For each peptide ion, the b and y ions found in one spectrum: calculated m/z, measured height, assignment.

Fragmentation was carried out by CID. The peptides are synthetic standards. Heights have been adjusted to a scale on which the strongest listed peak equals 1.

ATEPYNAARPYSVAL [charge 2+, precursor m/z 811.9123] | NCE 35
1. 302.135,"0.018" = b3
2. 302.207,"0.018" = y3
3. 389.239,"0.018" = y4
4. 399.187,"0.001" = b4
5. 403.232,"0.001" = y7 2+
6. 438.751,"0.002" = y8 2+
7. 474.269,"0.001" = y9 2+
8. 531.291,"0.002" = y10 2+
9. 536.265,"0.002" = b10 2+
10. 552.303,"0.002" = y5
11. 562.251,"0.020" = b5
12. 612.822,"0.005" = y11 2+
13. 617.796,"0.015" = b11 2+
14. 649.356,"0.441" = y6
15. 661.312,"0.431" = b12 2+
16. 661.349,"0.431" = y12 2+
17. 676.294,"0.030" = b6
18. 710.846,"0.496" = b13 2+
19. 725.870,"0.110" = y13 2+
20. 746.365,"1.000" = b14 2+
21. 747.331,"0.116" = b7
22. 776.394,"0.012" = y14 2+
23. 805.457,"0.060" = y7
24. 818.368,"0.008" = b8
25. 876.494,"0.143" = y8
26. 947.531,"0.069" = y9
27. 974.469,"0.580" = b9
28. 1061.574,"0.070" = y10
29. 1071.522,"0.003" = b10
30. 1224.637,"0.015" = y11
31. 1234.585,"0.073" = b11
32. 1321.617,"0.207" = b12
33. 1321.690,"0.207" = y12
34. 1420.686,"0.068" = b13
35. 1450.733,"0.005" = y13
36. 1491.723,"0.003" = b14

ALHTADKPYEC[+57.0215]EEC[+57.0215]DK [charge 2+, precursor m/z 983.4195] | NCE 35
1. 322.187,"0.068" = b3
2. 422.170,"0.069" = y3
3. 423.235,"0.073" = b4
4. 494.272,"0.073" = b5
5. 551.213,"0.083" = y4
6. 566.700,"0.001" = y8 2+
7. 609.299,"0.350" = b6
8. 679.274,"0.016" = y10 2+
9. 680.256,"0.046" = y5
10. 708.317,"0.012" = b12 2+
11. 736.787,"0.004" = y11 2+
12. 737.394,"0.209" = b7
13. 772.838,"0.037" = b13 2+
14. 822.829,"0.139" = y13 2+
15. 834.447,"0.017" = b8
16. 840.286,"0.179" = y6
17. 852.853,"0.039" = b14 2+
18. 891.359,"0.486" = y14 2+
19. 910.367,"0.376" = b15 2+
20. 947.901,"0.048" = y15 2+
21. 969.329,"0.069" = y7
22. 997.510,"0.051" = b9
23. 1126.553,"0.145" = b10
24. 1132.392,"0.055" = y8
25. 1229.445,"1.000" = y9
26. 1286.583,"0.050" = b11
27. 1357.540,"0.591" = y10
28. 1415.626,"0.116" = b12
29. 1472.567,"0.214" = y11
30. 1543.604,"0.185" = y12
31. 1544.669,"0.213" = b13
32. 1644.652,"0.175" = y13
33. 1704.699,"0.018" = b14
34. 1781.711,"0.008" = y14
35. 1819.726,"0.029" = b15

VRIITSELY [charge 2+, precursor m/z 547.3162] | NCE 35
1. 182.081,"0.300" = y1
2. 256.177,"0.022" = b2
3. 295.165,"0.165" = y2
4. 335.716,"0.001" = b6 2+
5. 369.261,"0.015" = b3
6. 400.237,"0.113" = b7 2+
7. 424.208,"0.023" = y3
8. 456.779,"0.569" = b8 2+
9. 482.345,"0.196" = b4
10. 511.240,"0.064" = y4
11. 583.393,"0.119" = b5
12. 612.288,"0.123" = y5
13. 670.425,"0.051" = b6
14. 725.372,"0.013" = y6
15. 799.467,"0.483" = b7
16. 838.456,"0.031" = y7
17. 912.551,"1.000" = b8
18. 994.557,"0.001" = y8

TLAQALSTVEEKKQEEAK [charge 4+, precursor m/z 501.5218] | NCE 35
1. 147.113,"0.001" = y1
2. 174.100,"0.001" = y3 2+
3. 215.139,"0.056" = b2
4. 218.150,"0.009" = y2
5. 244.801,"0.001" = y6 3+
6. 286.176,"0.004" = b3
7. 287.499,"0.001" = y7 3+
8. 330.514,"0.001" = y8 3+
9. 347.193,"0.001" = y3
10. 366.698,"0.001" = y6 2+
11. 406.551,"0.005" = y10 3+
12. 414.235,"0.003" = b4
13. 430.745,"0.005" = y7 2+
14. 440.233,"0.011" = y11 3+
15. 467.265,"0.006" = b13 3+
16. 469.244,"0.022" = y12 3+
17. 485.272,"0.021" = b5
18. 495.267,"0.031" = y8 2+
19. 509.951,"0.001" = b14 3+
20. 530.618,"0.011" = y14 3+
21. 559.788,"0.025" = y9 2+
22. 573.304,"0.030" = y15 3+
23. 595.979,"0.018" = b16 3+
24. 596.983,"1.000" = y16 3+
25. 598.356,"0.025" = b6
26. 604.294,"0.003" = y5
27. 609.322,"0.012" = y10 2+
28. 619.658,"0.002" = b17 3+
29. 659.846,"0.021" = y11 2+
30. 685.388,"0.001" = b7
31. 703.362,"0.061" = y12 2+
32. 732.389,"0.003" = y6
33. 759.904,"0.026" = y13 2+
34. 786.436,"0.023" = b8
35. 795.423,"0.085" = y14 2+
36. 859.452,"0.001" = y15 2+
37. 860.484,"0.001" = y7
38. 893.465,"0.001" = b16 2+
39. 951.513,"0.001" = y17 2+
40. 989.526,"0.001" = y8
41. 1014.547,"0.001" = b10
42. 1143.589,"0.001" = b11

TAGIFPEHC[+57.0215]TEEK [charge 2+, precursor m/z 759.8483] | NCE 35
1. 230.114,"0.044" = b3
2. 276.155,"0.058" = y2
3. 343.198,"0.055" = b4
4. 402.171,"0.009" = y6 2+
5. 405.198,"0.016" = y3
6. 427.214,"0.040" = b8 2+
7. 466.693,"0.021" = y7 2+
8. 490.266,"0.058" = b5
9. 506.246,"0.029" = y4
10. 507.229,"0.010" = b9 2+
11. 515.219,"0.095" = y8 2+
12. 587.319,"0.049" = b6
13. 588.753,"0.333" = y9 2+
14. 622.274,"0.025" = b11 2+
15. 645.295,"0.069" = y10 2+
16. 666.276,"0.060" = y5
17. 673.806,"0.336" = y11 2+
18. 709.324,"0.045" = y12 2+
19. 716.361,"0.179" = b7
20. 803.335,"0.149" = y6
21. 853.420,"0.029" = b8
22. 932.378,"0.024" = y7
23. 1013.451,"0.023" = b9
24. 1029.431,"1.000" = y8
25. 1114.499,"0.012" = b10
26. 1176.499,"0.419" = y9
27. 1243.541,"0.103" = b11
28. 1289.583,"0.009" = y10
29. 1346.604,"0.019" = y11
30. 1372.584,"0.074" = b12

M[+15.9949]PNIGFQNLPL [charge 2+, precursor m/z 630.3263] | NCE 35
1. 229.155,"0.671" = y2
2. 245.095,"0.013" = b2
3. 342.239,"0.052" = y3
4. 359.138,"0.007" = b3
5. 456.282,"0.006" = y4
6. 472.222,"0.044" = b4
7. 529.244,"0.075" = b5
8. 584.340,"0.105" = y5
9. 676.312,"0.104" = b6
10. 731.409,"0.019" = y6
11. 788.430,"0.030" = y7
12. 901.514,"0.033" = y8
13. 918.414,"0.089" = b8
14. 1015.557,"0.081" = y9
15. 1031.498,"1.000" = b9
16. 1112.610,"0.006" = y10
17. 1128.551,"0.018" = b10

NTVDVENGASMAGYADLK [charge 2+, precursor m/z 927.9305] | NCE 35
1. 260.197,"0.017" = y2
2. 315.166,"0.044" = b3
3. 375.224,"0.150" = y3
4. 430.193,"0.132" = b4
5. 446.261,"0.308" = y4
6. 478.231,"0.011" = y9 2+
7. 529.262,"0.118" = b5
8. 542.261,"0.004" = y11 2+
9. 599.282,"0.004" = y12 2+
10. 609.324,"0.174" = y5
11. 658.304,"0.119" = b6
12. 666.346,"0.935" = y6
13. 713.338,"0.021" = y14 2+
14. 737.383,"0.789" = y7
15. 770.851,"0.015" = y15 2+
16. 772.347,"0.145" = b7
17. 820.385,"0.271" = y16 2+
18. 829.369,"0.089" = b8
19. 868.423,"0.417" = y8
20. 900.406,"0.246" = b9
21. 955.455,"0.987" = y9
22. 987.438,"0.117" = b10
23. 1026.492,"0.273" = y10
24. 1083.514,"0.782" = y11
25. 1118.478,"0.151" = b11
26. 1189.515,"0.308" = b12
27. 1197.557,"0.751" = y12
28. 1246.537,"0.086" = b13
29. 1326.599,"1.000" = y13
30. 1409.600,"0.257" = b14
31. 1425.668,"0.250" = y14
32. 1480.637,"0.148" = b15
33. 1540.695,"0.478" = y15
34. 1595.664,"0.204" = b16
35. 1639.763,"0.057" = y16
36. 1708.748,"0.151" = b17

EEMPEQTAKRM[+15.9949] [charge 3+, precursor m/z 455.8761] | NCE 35
1. 166.053,"0.001" = y1
2. 225.628,"0.001" = y3 2+
3. 259.092,"0.009" = b2
4. 261.147,"0.004" = y4 2+
5. 322.154,"0.001" = y2
6. 375.700,"0.037" = y6 2+
7. 390.133,"0.005" = b3
8. 450.249,"0.001" = y3
9. 487.186,"0.001" = b4
10. 488.748,"1.000" = y8 2+
11. 521.286,"0.001" = y4
12. 522.737,"0.001" = b9 2+
13. 554.268,"0.167" = y9 2+
14. 616.228,"0.001" = b5
15. 618.789,"0.002" = y10 2+
16. 622.334,"0.001" = y5
17. 744.287,"0.001" = b6
18. 750.393,"0.001" = y6
19. 845.335,"0.001" = b7
20. 916.372,"0.001" = b8